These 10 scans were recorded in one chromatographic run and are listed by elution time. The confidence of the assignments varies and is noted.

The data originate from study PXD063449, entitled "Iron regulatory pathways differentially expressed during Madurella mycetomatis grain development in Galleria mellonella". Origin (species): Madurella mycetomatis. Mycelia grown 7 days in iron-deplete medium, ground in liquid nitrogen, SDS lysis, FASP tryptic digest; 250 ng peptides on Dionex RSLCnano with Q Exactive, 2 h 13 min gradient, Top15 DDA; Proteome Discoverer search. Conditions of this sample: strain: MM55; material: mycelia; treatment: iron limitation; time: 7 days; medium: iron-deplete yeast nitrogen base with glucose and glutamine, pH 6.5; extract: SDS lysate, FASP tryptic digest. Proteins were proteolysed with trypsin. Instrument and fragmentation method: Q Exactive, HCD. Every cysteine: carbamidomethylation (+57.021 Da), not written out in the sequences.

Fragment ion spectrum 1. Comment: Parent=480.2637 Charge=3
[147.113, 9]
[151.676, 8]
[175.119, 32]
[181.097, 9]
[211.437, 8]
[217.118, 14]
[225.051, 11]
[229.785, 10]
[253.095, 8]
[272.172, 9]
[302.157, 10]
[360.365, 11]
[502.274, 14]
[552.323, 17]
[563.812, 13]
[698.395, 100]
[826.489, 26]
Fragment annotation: 175.119 -> y1 +R, 502.274 -> y4 +QQA, 698.395 -> y6 +PV, 826.489 -> y7 +K
Proposed peptide: NGSGPTVKPVQQAR - fairly high, 90%
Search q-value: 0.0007 | Organism: Madurella mycetomatis

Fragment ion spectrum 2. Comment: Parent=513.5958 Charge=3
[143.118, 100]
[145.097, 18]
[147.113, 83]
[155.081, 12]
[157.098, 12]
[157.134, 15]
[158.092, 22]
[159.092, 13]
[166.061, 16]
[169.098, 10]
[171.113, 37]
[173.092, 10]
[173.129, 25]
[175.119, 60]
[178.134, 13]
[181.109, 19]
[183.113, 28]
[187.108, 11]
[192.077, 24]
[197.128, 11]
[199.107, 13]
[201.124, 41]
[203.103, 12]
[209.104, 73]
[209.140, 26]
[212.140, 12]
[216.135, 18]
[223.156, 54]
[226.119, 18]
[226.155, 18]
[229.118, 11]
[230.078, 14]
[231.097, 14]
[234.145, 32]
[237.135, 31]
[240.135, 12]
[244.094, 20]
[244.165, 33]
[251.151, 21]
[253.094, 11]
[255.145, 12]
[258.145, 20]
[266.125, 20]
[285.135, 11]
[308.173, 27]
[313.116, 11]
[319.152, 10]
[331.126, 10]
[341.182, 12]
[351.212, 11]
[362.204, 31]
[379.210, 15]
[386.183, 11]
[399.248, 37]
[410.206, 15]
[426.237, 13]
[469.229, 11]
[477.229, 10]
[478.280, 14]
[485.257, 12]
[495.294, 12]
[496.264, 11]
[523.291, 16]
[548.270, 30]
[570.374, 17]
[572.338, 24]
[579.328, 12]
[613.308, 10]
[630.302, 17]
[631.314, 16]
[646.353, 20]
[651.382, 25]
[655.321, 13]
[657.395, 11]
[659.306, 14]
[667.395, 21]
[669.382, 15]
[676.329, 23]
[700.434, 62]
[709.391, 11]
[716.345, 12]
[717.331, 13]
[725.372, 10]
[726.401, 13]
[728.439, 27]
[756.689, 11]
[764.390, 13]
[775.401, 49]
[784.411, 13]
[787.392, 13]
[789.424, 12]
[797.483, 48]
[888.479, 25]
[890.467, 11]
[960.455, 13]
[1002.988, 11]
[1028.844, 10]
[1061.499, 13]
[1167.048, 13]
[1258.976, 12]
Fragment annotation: 147.113 -> y1 +K, 234.145 -> y2 +S, 362.204 -> y4 +GA, 477.229 -> y5 +D, 548.270 -> y6 +A, 676.329 -> y7 +Q, 960.455 -> y9 +FH, 1061.499 -> y10 +T, 171.113 -> b2 +GI, 379.210 -> b4 +AH, 478.280 -> b5 +V, 579.328 -> b6 +T, 726.401 -> b7 +F, 496.264 -> b9^2+ +HQ, 216.135 -> y2-18, 173.092 -> y4-17^2+, 266.125 -> y6-17^2+, 659.306 -> y7-17, 143.118 -> a2, 351.212 -> a4, 244.094 -> ADG internal, 308.173 -> AHV internal, 331.126 -> DGAS internal, 386.183 -> TFH internal
Proposed peptide: GIAHVTFHQADGASK - high, 99%
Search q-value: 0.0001 | Organism: Madurella mycetomatis

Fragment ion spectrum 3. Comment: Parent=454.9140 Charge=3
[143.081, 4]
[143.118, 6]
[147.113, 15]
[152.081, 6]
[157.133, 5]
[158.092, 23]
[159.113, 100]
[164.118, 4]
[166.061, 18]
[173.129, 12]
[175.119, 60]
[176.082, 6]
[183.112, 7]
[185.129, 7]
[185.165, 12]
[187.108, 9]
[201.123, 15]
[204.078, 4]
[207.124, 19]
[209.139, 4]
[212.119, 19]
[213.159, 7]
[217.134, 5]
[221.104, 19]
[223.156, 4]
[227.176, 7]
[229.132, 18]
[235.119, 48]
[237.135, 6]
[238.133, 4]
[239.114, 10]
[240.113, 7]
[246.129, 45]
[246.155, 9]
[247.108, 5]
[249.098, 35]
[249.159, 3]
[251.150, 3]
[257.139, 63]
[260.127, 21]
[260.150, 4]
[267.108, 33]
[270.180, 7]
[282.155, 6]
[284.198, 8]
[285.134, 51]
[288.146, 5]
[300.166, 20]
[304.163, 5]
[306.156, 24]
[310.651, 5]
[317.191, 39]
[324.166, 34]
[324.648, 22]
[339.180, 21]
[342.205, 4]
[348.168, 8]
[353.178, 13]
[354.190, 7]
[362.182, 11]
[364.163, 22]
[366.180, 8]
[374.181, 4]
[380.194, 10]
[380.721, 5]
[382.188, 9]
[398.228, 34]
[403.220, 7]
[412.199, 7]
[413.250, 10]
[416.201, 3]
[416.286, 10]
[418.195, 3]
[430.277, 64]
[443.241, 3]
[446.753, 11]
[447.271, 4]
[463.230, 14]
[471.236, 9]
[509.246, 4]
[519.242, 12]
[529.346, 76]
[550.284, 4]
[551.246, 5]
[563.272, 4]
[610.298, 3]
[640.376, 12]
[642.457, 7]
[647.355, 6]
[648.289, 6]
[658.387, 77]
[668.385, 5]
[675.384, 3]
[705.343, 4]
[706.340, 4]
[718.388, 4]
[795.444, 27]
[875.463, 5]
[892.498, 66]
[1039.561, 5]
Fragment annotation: 175.119 -> y1 +R, 246.155 -> y2 +A, 317.191 -> y3 +A, 430.277 -> y4 +I, 529.346 -> y5 +V, 658.387 -> y6 +E, 795.444 -> y7 +H, 398.228 -> y7^2+, 892.498 -> y8 +P, 446.753 -> y8^2+, 1039.561 -> y9 +F, 187.108 -> b2 +SV, 324.166 -> b3 +H, 471.236 -> b4 +F, 705.343 -> b6 +PH, 353.178 -> b6^2+, 158.092 -> y1-17, 229.132 -> y2-17, 300.166 -> y3-17, 413.250 -> y4-17, 640.376 -> y6-18, 306.156 -> b3-18, 159.113 -> a2, 443.241 -> a4, 143.081 -> AA internal, 157.133 -> IA-28 internal, 185.129 -> IA internal, 185.165 -> VI-28 internal, 207.124 -> PH-28 internal, 209.139 -> VH-28 internal, 213.159 -> VI internal, 235.119 -> PH internal, 237.135 -> VH internal, 239.114 -> HE-28 internal, 249.098 -> HE-18 internal, 257.139 -> HF-28 internal, 267.108 -> HE internal, 284.198 -> VIA internal, 285.134 -> HF internal, 342.205 -> EVI internal, 348.168 -> HEV-18 internal, 364.163 -> PHE internal, 366.180 -> HEV internal, 382.188 -> HFP internal, 463.230 -> PHEV internal, 519.242 -> HFPH internal, 647.355 -> PHEVIA internal
Proposed peptide: SVHFPHEVIAAR - high, 99%
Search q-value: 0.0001 | Organism: Madurella mycetomatis

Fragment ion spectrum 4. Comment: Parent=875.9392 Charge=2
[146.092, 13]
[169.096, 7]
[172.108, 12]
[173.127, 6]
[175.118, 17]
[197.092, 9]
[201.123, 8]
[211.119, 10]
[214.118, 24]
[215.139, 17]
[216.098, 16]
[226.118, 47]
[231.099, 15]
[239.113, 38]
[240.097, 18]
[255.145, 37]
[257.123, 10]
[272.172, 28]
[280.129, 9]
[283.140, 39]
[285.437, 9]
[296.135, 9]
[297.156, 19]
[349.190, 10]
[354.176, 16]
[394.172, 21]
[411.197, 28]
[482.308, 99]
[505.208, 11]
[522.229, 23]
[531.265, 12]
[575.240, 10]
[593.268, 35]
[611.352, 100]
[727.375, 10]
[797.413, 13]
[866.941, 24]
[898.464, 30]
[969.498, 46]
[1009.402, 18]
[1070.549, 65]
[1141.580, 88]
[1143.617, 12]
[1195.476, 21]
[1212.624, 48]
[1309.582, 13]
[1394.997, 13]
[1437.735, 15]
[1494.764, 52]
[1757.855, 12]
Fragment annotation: 175.118 -> y1 +R, 272.172 -> y2 +P, 482.308 -> y4 +PL, 611.352 -> y5 +E, 797.413 -> y7 +AD, 898.464 -> y8 +T, 969.498 -> y9 +A, 1070.549 -> y10 +T, 1141.580 -> y11 +A, 1212.624 -> y12 +A, 1437.735 -> y14 +PQ, 1494.764 -> y15 +G, 257.123 -> b2 +QQ, 411.197 -> b4 +GP, 255.145 -> y2-17, 239.113 -> b2-18, 240.097 -> b2-17, 296.135 -> b3-18, 394.172 -> b4-17, 522.229 -> b5-17, 593.268 -> b6-17, 866.941 -> p-18^2+, 226.118 -> PQ internal, 283.140 -> QGP internal, 297.156 -> PQA internal, 354.176 -> GPQA internal
Proposed peptide: QQGPQAATATADEPLPR - high, 99%
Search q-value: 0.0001 | Organism: Madurella mycetomatis

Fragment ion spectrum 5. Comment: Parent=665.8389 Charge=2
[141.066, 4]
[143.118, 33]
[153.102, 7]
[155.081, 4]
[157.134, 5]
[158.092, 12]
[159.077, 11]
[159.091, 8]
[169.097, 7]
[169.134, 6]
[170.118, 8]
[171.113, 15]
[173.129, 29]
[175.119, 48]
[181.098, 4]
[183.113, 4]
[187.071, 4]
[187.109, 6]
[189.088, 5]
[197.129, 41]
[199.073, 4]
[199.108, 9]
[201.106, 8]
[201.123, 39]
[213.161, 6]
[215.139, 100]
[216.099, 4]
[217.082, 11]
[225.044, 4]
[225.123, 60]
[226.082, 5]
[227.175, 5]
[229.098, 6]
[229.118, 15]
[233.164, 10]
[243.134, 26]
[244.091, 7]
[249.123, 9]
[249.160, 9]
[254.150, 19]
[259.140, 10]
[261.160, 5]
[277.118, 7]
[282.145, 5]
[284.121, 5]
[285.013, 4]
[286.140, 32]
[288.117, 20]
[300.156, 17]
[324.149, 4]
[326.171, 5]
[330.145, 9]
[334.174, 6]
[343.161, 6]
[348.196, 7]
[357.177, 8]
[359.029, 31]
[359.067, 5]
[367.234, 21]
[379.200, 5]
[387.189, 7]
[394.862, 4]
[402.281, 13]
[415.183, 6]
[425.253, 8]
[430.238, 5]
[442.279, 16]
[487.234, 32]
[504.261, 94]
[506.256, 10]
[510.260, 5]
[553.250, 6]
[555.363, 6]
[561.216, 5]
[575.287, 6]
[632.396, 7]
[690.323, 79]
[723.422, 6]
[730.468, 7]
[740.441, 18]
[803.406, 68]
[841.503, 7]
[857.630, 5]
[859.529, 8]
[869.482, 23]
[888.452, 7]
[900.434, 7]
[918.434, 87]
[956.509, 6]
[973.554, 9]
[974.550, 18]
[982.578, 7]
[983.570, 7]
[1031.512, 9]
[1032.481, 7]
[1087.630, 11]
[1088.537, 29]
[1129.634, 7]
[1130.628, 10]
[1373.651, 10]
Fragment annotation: 175.119 -> y1 +R, 504.261 -> y4 +PMT, 690.323 -> y6 +GE, 803.406 -> y7 +L, 918.434 -> y8 +D, 1031.512 -> y9 +I, 1088.537 -> y10 +G, 243.134 -> b2 +EL, 300.156 -> b3 +G, 158.092 -> y1-17, 259.140 -> y2-17, 487.234 -> y4-17, 900.434 -> y8-18, 225.123 -> b2-18, 282.145 -> b3-18, 510.260 -> b5-18, 215.139 -> a2, 143.118 -> LG-28 internal, 159.077 -> GE-28 internal, 171.113 -> LG internal, 187.071 -> GE internal, 201.106 -> PM-28 internal, 201.123 -> ID-28 internal, 229.098 -> PM internal, 229.118 -> ID internal, 284.121 -> GEP internal, 286.140 -> GID internal, 415.183 -> DLGE internal
Proposed peptide: ELGIDLGEPMTR - high, 99%
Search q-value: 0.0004 | Organism: Madurella mycetomatis

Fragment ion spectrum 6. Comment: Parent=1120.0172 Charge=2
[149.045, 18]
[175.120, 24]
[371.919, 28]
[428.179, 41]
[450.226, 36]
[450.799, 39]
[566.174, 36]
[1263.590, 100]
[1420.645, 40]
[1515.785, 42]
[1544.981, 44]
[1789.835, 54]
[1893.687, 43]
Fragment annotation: 175.120 -> y1 +R, 450.226 -> y4 +STS, 1263.590 -> y11, 1789.835 -> b17, 428.179 -> PSDQ internal
Proposed peptide: GYAGTPSDQVGWQALEESTSR - low, 60%

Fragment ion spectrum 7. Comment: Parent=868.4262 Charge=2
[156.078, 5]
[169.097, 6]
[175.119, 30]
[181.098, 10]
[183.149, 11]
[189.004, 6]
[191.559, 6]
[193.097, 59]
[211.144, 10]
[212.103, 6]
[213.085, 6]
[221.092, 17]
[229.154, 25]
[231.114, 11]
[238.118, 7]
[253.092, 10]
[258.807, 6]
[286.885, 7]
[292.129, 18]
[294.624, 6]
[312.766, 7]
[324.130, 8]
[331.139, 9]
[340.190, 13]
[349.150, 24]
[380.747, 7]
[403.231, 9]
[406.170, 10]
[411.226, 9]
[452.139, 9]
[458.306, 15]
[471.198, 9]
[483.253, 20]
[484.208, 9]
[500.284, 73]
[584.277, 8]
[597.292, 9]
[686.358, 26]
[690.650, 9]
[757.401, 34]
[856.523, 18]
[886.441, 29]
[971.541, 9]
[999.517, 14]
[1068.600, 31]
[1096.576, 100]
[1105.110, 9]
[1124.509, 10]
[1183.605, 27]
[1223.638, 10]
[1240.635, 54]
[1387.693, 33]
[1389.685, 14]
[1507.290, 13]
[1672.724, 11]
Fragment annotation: 175.119 -> y1 +R, 403.231 -> y3 +VE, 500.284 -> y4 +P, 686.358 -> y5 +W, 757.401 -> y6 +A, 886.441 -> y7 +E, 999.517 -> y8 +L, 1096.576 -> y9 +P, 1183.605 -> y10 +S, 1240.635 -> y11 +G, 1387.693 -> y12 +F, 221.092 -> b2 +GY, 349.150 -> b3 +Q, 483.253 -> y4-17, 331.139 -> b3-18, 193.097 -> a2, 183.149 -> PL-28 internal, 211.144 -> PL internal, 292.129 -> YQ internal, 411.226 -> PLEA internal
Proposed peptide: GYQFGSPLEAWPVER - high, 99%
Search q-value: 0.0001 | Organism: Madurella mycetomatis

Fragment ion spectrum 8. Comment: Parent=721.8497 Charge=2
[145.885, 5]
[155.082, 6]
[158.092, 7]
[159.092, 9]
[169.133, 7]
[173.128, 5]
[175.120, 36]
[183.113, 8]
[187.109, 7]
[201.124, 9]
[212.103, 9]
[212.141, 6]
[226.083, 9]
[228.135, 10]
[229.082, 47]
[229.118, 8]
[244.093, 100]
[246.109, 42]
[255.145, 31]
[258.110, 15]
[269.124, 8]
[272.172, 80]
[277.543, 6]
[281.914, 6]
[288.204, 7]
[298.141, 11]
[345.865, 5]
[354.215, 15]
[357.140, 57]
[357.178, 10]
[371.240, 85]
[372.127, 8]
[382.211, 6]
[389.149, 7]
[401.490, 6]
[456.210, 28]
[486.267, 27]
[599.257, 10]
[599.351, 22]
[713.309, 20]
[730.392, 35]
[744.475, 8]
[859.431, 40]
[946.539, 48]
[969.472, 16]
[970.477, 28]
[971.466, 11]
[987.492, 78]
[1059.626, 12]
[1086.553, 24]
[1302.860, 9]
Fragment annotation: 175.120 -> y1 +R, 272.172 -> y2 +P, 371.240 -> y3 +V, 486.267 -> y4 +D, 599.351 -> y5 +L, 730.392 -> y6 +M, 859.431 -> y7 +E, 987.492 -> y8 +Q, 1086.553 -> y9 +V, 229.082 -> b2 +[Acetyl]-AD, 357.140 -> b3 +Q, 456.210 -> b4 +V, 713.309 -> b6 +QE, 158.092 -> y1-17, 255.145 -> y2-17, 354.215 -> y3-17, 969.472 -> y8-18, 201.124 -> LD-28 internal, 228.135 -> QV internal, 229.118 -> LD internal, 244.093 -> DQ internal, 258.110 -> QE internal, 357.178 -> VQE internal, 389.149 -> QEM internal
Proposed peptide: [Acetyl]-ADQVQEMLDVPR - high, 99%
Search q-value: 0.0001 | Organism: Madurella mycetomatis

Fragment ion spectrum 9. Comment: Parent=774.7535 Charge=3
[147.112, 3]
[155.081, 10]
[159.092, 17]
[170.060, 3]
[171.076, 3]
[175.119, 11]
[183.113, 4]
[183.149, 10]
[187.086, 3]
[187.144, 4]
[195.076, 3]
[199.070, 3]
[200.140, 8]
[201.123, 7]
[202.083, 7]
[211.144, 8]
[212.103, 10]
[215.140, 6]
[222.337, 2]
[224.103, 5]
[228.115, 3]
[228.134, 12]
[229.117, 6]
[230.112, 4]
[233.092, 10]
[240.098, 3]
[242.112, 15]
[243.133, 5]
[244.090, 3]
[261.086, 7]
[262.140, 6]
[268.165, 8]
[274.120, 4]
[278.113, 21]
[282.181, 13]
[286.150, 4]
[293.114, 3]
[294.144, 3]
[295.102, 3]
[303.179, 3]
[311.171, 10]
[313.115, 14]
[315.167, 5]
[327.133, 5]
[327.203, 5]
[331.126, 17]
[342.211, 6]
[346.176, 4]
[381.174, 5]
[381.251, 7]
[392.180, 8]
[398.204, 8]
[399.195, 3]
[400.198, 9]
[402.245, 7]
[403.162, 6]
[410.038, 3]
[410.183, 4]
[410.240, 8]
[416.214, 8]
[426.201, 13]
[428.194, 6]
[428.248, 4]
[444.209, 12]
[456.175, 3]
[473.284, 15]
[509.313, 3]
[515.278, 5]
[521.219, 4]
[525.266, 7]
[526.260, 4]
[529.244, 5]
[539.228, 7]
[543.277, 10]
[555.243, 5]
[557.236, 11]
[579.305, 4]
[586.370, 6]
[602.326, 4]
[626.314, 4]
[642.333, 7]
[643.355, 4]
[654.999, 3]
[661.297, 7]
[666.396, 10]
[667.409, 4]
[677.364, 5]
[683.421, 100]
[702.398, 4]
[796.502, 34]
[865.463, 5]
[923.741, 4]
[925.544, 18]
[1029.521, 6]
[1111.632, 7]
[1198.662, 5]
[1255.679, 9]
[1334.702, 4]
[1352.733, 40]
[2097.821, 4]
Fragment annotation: 175.119 -> y1 +R, 303.179 -> y2 +Q, 402.245 -> y3 +V, 473.284 -> y4 +A, 586.370 -> y5 +I, 683.421 -> y6 +P, 342.211 -> y6^2+, 796.502 -> y7 +L, 925.544 -> y8 +E, 1111.632 -> y9 +W, 1198.662 -> y10 +S, 1255.679 -> y11 +G, 1352.733 -> y12 +P, 331.126 -> b3 +ESN, 444.209 -> b4 +I, 543.277 -> b5 +V, 286.150 -> y2-17, 666.396 -> y6-17, 1334.702 -> y12-18, 199.070 -> b2-18, 313.115 -> b3-18, 426.201 -> b4-18, 525.266 -> b5-18, 416.214 -> a4, 155.081 -> PG internal, 183.113 -> TV-18 internal, 183.149 -> LP-28 internal, 200.140 -> NI-28 internal, 201.123 -> TV internal, 202.083 -> SN internal, 211.144 -> LP internal, 212.103 -> QT-18 internal, 215.140 -> EL-28 internal, 224.103 -> PGS-18 internal, 228.134 -> NI internal, 230.112 -> QT internal, 242.112 -> PGS internal, 243.133 -> EL internal, 274.120 -> SW internal, 282.181 -> PIA internal, 315.167 -> SNI internal, 327.203 -> NIV internal, 381.251 -> PIAV internal, 403.162 -> SWE internal, 428.194 -> PGSW internal, 428.248 -> VVQT internal, 557.236 -> PGSWE internal, 159.092 -> W immonium
Proposed peptide: ESNIVVQTVPGSWELPIAVQR - high, 99%
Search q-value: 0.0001 | Organism: Madurella mycetomatis

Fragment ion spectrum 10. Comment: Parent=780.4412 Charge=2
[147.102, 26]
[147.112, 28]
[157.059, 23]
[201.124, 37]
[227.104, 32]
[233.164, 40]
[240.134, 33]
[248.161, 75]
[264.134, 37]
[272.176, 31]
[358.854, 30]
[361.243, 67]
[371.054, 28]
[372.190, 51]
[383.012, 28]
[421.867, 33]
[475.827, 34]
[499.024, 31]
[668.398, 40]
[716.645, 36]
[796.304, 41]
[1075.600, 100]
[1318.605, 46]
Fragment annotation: 147.112 -> y1 +K, 248.161 -> y2 +T, 361.243 -> y3 +I, 1075.600 -> y11, 372.190 -> b3 +[Gln->pyro-Glu]-QLF
Proposed peptide: [Gln->pyro-Glu]-QLFIGSEGTIGIITK - fairly high, 90%
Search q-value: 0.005 | Organism: Madurella mycetomatis